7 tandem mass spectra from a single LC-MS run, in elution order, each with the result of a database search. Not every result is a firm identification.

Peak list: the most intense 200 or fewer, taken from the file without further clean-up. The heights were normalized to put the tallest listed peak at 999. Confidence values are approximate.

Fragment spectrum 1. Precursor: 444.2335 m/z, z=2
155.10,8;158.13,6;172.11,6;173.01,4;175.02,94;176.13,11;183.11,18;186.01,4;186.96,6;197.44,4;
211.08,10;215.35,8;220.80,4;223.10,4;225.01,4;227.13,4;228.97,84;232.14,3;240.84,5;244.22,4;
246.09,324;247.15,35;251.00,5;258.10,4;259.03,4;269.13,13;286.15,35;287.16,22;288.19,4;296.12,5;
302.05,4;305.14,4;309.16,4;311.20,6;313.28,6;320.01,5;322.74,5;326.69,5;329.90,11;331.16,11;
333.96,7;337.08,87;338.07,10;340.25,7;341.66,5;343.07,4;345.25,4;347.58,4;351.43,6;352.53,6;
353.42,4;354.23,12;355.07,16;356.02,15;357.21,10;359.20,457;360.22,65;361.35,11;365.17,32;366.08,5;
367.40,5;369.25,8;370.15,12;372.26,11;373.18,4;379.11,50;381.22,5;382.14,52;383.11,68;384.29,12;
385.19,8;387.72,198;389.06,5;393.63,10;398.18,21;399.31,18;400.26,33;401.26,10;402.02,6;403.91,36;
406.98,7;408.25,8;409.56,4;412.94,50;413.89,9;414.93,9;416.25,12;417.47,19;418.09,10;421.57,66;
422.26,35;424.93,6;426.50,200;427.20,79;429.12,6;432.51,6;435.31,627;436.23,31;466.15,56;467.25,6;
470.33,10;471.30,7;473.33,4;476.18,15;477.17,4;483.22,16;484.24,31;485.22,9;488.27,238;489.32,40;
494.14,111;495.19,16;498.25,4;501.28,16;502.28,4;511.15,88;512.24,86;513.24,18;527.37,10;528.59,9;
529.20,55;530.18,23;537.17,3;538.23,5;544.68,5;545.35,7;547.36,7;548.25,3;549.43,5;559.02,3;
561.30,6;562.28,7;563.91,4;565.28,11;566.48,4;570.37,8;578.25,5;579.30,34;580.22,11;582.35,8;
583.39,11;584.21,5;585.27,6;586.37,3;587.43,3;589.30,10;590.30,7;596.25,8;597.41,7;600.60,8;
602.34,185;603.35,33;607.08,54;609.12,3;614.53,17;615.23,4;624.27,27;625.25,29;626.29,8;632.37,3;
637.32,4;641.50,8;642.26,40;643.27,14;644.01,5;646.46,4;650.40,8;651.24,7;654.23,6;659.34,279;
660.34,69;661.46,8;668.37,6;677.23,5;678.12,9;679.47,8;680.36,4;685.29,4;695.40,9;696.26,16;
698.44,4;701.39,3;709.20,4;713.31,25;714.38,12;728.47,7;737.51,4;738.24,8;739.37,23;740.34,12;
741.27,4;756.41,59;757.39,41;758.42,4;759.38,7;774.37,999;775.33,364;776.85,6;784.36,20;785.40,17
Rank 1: LN(deam)GNEIAR
Chance of being right: 0.99
Mods: deamidation on N2; Precursor error: +1.8 ppm; Stretches of unproven order: none
Marked peaks: [(175.02, "y1"), (228.97, "b2"), (246.09, "y2"), (286.15, "b3"), (359.20, "y3"), (360.22, "y3 13C"), (382.14, "b4-H2O"), (383.11, "b4-NH3"), (384.29, "b4-NH3 13C"), (387.72, "y7++"), (400.26, "b4"), (401.26, "b4 13C"), (435.31, "p-H2O++"), (488.27, "y4"), (489.32, "y4 13C"), (511.15, "b5-H2O"), (529.20, "b5"), (530.18, "b5 13C"), (602.34, "y5"), (603.35, "y5 13C"), (624.27, "b6-H2O"), (625.25, "b6-NH3"), (626.29, "b6-NH3 13C"), (659.34, "y6"), (660.34, "y6 13C"), (713.31, "b7"), (714.38, "b7 13C"), (756.41, "y7-H2O"), (774.37, "y7"), (775.33, "y7 13C")]

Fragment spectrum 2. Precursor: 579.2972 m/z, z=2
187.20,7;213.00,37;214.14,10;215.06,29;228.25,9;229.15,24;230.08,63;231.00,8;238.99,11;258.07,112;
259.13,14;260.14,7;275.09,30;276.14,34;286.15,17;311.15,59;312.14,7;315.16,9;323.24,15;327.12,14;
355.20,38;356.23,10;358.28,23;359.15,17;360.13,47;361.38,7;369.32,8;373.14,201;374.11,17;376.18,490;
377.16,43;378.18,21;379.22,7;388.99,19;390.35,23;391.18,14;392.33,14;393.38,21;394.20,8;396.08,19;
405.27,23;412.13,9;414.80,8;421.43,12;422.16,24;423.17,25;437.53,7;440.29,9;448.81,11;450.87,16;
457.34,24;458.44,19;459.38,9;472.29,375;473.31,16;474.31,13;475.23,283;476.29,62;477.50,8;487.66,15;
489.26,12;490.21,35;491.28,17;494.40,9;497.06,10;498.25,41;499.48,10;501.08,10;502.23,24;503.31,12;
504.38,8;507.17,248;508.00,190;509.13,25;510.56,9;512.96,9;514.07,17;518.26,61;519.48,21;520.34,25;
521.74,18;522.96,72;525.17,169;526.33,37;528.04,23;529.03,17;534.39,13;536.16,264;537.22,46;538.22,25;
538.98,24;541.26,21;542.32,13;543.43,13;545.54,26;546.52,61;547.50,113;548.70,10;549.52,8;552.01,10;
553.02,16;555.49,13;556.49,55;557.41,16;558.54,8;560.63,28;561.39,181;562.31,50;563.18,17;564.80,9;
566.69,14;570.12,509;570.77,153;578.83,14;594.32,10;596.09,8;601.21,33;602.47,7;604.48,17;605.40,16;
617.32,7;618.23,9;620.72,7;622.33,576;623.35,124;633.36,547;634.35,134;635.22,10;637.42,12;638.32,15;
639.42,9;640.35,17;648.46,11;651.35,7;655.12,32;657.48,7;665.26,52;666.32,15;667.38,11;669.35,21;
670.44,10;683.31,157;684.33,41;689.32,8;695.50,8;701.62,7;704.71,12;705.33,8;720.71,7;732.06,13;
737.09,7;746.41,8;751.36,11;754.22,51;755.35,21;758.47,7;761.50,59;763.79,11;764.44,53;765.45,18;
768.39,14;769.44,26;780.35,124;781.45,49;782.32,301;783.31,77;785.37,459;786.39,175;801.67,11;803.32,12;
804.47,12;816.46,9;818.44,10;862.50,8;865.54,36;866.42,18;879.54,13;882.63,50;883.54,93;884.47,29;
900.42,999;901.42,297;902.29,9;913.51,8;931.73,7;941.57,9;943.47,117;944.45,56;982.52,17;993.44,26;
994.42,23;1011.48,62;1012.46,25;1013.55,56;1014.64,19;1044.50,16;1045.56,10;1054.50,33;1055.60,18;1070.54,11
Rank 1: unidentified

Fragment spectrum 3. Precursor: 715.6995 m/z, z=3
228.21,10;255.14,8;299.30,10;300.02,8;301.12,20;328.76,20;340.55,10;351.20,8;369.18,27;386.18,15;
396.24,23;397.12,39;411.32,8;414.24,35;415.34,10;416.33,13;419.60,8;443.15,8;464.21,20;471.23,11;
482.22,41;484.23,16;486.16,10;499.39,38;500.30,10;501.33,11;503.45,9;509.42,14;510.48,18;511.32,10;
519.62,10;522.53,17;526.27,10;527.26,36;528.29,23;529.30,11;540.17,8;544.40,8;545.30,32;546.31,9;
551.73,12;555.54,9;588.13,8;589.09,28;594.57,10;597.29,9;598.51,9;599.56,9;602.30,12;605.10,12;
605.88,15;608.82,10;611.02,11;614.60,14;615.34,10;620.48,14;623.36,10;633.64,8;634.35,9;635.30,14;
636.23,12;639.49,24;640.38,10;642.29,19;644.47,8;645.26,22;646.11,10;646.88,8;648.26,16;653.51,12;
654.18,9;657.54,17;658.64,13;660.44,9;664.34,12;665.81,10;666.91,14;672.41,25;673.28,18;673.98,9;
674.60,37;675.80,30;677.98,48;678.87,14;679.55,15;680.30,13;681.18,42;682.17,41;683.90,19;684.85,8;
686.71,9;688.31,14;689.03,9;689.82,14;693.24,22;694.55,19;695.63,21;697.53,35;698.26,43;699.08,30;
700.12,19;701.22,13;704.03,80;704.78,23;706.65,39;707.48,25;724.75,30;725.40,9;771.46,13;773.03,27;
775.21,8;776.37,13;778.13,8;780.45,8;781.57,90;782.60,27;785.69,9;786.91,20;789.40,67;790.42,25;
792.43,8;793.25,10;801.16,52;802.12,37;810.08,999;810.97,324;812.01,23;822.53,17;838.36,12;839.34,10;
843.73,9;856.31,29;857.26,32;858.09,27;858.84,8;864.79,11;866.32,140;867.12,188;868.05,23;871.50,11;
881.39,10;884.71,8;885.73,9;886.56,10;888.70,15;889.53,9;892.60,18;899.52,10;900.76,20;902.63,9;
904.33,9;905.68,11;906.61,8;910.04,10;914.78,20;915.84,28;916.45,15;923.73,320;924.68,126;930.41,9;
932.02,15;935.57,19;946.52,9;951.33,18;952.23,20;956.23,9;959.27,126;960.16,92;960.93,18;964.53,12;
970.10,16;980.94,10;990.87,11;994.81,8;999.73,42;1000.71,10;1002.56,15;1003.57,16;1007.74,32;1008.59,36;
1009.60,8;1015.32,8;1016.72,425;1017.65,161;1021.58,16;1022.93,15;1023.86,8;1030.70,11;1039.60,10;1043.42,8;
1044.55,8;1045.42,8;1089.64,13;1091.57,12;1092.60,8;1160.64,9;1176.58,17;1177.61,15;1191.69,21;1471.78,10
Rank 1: IN(deam)ANIGNSALSSNVDEELRK
Chance of being right: 0.65
Other possibilities: INAN(deam)IGNSALSSNVDEELRK (0.35)
The fragments leave the site open.
Marked peaks (best match): [(396.24, "b4-H2O"), (397.12, "b4-NH3"), (414.24, "b4"), (415.34, "b4 13C"), (589.09, "y10++"), (645.26, "y11++"), (698.26, "b7"), (781.57, "y14++"), (789.40, "y6"), (790.42, "y6 13C"), (810.08, "y15++"), (866.32, "y16++"), (923.73, "y17++"), (959.27, "y18++"), (1016.72, "y19++")]

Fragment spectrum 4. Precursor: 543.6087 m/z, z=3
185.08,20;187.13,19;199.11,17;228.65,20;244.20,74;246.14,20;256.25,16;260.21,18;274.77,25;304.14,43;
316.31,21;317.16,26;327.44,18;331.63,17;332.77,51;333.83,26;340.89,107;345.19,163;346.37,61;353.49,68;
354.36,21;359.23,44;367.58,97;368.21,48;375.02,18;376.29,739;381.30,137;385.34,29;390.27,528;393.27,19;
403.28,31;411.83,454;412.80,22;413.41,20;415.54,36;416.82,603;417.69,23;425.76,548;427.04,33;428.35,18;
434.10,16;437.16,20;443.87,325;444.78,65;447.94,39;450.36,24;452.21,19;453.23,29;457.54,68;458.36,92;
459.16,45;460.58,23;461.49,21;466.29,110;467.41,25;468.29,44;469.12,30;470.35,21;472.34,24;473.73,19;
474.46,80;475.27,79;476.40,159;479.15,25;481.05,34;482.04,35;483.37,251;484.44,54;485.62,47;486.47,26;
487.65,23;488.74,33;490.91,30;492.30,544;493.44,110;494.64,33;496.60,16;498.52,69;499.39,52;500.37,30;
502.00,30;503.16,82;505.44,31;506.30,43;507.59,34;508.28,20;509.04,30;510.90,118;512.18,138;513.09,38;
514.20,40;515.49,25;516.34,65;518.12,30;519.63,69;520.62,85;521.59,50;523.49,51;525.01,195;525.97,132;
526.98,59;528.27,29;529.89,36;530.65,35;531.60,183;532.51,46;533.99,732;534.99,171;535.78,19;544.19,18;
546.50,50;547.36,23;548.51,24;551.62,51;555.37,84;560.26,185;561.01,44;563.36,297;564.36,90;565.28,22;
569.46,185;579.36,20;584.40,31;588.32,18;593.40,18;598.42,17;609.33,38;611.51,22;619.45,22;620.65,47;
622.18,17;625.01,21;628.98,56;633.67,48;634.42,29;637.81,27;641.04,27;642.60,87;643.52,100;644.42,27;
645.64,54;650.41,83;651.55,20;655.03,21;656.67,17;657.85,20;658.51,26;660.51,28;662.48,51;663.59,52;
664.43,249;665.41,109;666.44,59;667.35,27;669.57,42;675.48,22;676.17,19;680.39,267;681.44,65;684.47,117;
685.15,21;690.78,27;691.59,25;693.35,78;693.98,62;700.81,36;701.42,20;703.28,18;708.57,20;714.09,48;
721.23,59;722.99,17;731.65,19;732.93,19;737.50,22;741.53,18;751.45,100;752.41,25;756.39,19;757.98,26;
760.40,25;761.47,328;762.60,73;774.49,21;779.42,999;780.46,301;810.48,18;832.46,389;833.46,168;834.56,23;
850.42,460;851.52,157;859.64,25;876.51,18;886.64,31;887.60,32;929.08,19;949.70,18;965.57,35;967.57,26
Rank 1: ALHDGWVQ(deam)GTAFTPK
Chance of being right: 0.98
Mods: deamidation on Q8; Precursor error: +3.0 ppm; Stretches of unproven order: A1-W6, Q8-G9, P14-K15
Marked peaks: [(244.20, "y2"), (340.89, "b6++"), (345.19, "y3"), (381.30, "b7-H2O++"), (390.27, "b7++"), (425.76, "y8++"), (466.29, "a5 or y9-H2O++"), (483.37, "b9++"), (492.30, "y4"), (493.44, "y4 13C"), (525.01, "b10-H2O++"), (533.99, "b10++"), (563.36, "y5"), (564.36, "y5 13C"), (569.46, "b11++"), (664.43, "y6"), (665.41, "y6 13C"), (680.39, "b6"), (681.44, "b6 13C"), (684.47, "b13-H2O++"), (779.42, "b7 or y14++"), (850.42, "y8"), (851.52, "y8 13C"), (965.57, "b9")]

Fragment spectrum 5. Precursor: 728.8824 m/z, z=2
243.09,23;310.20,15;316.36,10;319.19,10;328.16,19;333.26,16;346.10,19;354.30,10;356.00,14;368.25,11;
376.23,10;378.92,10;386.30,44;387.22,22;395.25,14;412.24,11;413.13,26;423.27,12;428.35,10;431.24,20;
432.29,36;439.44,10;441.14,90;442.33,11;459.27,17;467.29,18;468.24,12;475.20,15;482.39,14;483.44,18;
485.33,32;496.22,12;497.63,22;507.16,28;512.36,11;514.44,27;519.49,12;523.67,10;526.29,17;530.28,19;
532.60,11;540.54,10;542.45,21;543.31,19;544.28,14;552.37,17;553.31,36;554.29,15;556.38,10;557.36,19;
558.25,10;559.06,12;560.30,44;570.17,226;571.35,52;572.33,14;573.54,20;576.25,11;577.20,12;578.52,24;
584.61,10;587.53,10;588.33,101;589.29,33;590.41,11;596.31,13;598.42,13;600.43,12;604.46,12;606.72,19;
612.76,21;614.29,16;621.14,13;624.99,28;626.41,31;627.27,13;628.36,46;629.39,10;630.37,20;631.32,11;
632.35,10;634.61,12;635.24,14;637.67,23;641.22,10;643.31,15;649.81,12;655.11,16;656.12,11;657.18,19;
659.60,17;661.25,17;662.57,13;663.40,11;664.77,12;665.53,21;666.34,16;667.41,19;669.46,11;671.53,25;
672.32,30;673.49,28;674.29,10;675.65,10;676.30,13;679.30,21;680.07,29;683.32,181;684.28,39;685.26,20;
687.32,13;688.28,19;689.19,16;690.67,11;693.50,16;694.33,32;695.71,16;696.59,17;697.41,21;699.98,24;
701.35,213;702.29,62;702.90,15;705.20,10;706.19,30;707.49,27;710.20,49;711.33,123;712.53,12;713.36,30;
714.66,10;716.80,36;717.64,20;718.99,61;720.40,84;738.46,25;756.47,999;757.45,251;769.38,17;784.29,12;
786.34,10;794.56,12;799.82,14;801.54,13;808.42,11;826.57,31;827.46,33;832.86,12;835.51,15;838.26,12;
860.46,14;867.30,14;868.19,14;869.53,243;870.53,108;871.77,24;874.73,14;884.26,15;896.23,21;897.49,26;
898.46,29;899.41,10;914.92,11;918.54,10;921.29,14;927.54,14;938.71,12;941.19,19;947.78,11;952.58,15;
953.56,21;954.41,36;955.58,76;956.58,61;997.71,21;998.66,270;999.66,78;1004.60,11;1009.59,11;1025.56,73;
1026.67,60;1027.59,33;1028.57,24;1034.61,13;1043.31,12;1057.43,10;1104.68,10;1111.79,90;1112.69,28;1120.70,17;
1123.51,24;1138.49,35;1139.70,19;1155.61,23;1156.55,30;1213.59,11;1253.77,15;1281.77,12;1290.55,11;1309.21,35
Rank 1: ESEIEIPVQIN(deam)GK
Chance of being right: 0.90
Mods: deamidation on N11; Precursor error: +3.1 ppm; Stretches of unproven order: E1-E3, P7-V8, I10-K13
Marked peaks: [(431.24, "a4"), (432.29, "y4"), (441.14, "b4-H2O"), (442.33, "b4-H2O 13C"), (570.17, "b5-H2O"), (571.35, "b5-H2O 13C"), (588.33, "b5"), (589.29, "b5 13C"), (683.32, "b6-H2O"), (684.28, "b6-H2O 13C"), (701.35, "b6"), (702.29, "b6 13C"), (738.46, "y7-H2O"), (756.47, "y7"), (757.45, "y7 13C"), (869.53, "y8"), (870.53, "y8 13C"), (897.49, "b8"), (998.66, "y9"), (999.66, "y9 13C"), (1025.56, "b9"), (1026.67, "b9 13C"), (1111.79, "y10"), (1112.69, "y10 13C")]

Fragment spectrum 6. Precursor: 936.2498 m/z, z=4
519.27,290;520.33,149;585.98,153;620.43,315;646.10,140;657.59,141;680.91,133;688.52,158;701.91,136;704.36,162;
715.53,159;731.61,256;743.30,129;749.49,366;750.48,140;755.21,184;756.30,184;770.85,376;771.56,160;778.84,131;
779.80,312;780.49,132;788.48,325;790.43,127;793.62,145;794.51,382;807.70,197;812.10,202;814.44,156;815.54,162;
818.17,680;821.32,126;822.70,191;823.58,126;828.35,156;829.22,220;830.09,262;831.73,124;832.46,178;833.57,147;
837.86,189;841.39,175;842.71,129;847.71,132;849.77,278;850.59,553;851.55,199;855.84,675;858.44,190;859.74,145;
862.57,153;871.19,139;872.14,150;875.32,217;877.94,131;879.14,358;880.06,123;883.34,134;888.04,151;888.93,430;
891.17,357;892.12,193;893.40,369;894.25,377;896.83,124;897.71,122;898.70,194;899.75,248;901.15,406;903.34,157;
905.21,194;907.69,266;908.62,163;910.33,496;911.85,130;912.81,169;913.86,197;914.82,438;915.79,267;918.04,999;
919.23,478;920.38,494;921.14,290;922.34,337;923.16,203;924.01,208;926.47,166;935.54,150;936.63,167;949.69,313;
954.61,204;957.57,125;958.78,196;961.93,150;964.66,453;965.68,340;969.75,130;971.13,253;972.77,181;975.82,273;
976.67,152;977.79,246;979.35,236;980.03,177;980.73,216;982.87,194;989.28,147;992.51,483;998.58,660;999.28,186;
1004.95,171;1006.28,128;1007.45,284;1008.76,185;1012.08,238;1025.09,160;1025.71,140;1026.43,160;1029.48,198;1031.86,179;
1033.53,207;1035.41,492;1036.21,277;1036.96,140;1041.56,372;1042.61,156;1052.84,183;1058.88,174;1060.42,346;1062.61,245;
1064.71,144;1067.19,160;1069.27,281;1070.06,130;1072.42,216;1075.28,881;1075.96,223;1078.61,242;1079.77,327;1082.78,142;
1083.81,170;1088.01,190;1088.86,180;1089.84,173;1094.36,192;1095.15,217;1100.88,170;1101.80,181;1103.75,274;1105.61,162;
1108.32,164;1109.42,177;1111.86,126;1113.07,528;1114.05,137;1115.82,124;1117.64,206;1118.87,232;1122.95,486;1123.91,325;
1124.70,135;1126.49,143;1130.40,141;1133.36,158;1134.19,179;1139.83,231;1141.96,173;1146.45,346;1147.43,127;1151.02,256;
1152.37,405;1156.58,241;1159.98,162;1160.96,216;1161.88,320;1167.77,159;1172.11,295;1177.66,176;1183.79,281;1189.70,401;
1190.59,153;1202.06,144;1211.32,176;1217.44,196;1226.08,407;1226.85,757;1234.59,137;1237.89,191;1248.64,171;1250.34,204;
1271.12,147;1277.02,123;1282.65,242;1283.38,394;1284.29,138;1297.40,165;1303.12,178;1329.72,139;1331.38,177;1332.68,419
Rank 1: NIPVKVEFSWGATEVKPPTLADAIVEVTETGSSLR at M+1
Chance of being right: 0.45
Other possibilities: N(deam)IPVKVEFSWGATEVKPPTLADAIVEVTETGSSLR (0.30)
The 1 Da shift has two readings: isotope or deamidation.
Marked peaks (best match): [(519.27, "y5"), (620.43, "y6"), (749.49, "y7"), (750.48, "y7 13C"), (780.49, "b7"), (850.59, "y8"), (851.55, "y8 13C"), (949.69, "y9"), (1078.61, "y10"), (1177.66, "y11"), (1226.08, "b23++"), (1332.68, "b25++")]

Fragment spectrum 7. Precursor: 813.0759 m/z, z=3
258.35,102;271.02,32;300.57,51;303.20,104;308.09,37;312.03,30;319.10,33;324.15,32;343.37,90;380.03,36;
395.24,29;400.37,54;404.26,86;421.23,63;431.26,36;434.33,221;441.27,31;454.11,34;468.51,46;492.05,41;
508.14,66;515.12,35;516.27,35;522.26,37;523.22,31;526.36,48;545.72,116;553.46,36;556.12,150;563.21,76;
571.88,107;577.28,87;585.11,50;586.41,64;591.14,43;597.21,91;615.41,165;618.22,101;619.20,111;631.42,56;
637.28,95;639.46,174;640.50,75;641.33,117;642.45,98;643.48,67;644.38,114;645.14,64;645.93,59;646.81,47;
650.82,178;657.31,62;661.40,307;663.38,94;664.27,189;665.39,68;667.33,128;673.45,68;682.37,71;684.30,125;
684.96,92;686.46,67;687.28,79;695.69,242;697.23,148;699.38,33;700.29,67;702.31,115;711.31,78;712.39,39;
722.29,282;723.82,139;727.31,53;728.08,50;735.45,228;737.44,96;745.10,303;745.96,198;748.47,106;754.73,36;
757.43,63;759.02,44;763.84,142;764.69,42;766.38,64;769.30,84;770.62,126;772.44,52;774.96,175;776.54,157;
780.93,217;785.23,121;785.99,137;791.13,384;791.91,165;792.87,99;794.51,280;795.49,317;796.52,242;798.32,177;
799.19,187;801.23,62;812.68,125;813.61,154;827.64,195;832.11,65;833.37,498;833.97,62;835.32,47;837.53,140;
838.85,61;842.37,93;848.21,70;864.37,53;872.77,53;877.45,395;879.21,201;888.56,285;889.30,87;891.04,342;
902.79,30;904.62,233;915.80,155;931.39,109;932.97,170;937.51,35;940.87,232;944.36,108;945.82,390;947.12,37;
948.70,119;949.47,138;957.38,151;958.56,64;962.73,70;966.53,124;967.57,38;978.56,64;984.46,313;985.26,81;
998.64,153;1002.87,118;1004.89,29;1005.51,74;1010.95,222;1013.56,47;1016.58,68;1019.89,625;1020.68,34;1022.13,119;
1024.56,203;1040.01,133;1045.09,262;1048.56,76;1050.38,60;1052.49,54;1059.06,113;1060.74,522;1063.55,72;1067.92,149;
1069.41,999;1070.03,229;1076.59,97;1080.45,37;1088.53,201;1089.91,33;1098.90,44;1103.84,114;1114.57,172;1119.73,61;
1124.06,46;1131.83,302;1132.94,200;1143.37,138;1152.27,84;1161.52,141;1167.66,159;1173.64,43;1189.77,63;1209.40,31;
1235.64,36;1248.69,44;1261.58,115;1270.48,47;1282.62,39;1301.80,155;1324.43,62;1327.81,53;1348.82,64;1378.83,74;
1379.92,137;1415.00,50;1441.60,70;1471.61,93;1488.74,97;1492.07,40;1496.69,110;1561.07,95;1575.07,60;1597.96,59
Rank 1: LWVASVDFREDVAASENLMQR at M+1
Chance of being right: 0.99
Mods: none; Stretches of unproven order: L1-W2, F8-A13, S15-E16
Marked peaks: [(303.20, "y2"), (434.33, "y3"), (644.38, "y5-NH3"), (661.40, "y5"), (745.10, "b13++"), (833.37, "y14++"), (877.45, "y7"), (888.56, "b16++"), (891.04, "y15++"), (940.87, "y16++"), (945.82, "b17++"), (948.70, "y8"), (984.46, "y17++"), (1019.89, "y18++"), (1067.92, "b19++"), (1069.41, "y19++"), (1131.83, "b20++"), (1488.74, "b13")]

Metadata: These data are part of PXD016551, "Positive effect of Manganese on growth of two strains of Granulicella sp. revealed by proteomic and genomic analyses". Species sampled: Granulicella sp. Cells bead-beaten in TE buffer, cytosolic proteins separated by SDS-PAGE, lanes cut into 10 slices, in-gel trypsin digestion; EASY-nLC II 76 min gradient, LTQ Orbitrap Velos, data-dependent top-20 CID, positive mode. Experimental condition: strain: 5B5; genome: CP046444; material: cells (cytosolic protein extract); time: day 4 of growth; medium: PSYL5 medium. Proteolytic enzyme: trypsin. Instrument: LTQ Orbitrap Velos, CID. Fragment m/z values are accurate only to about 0.5.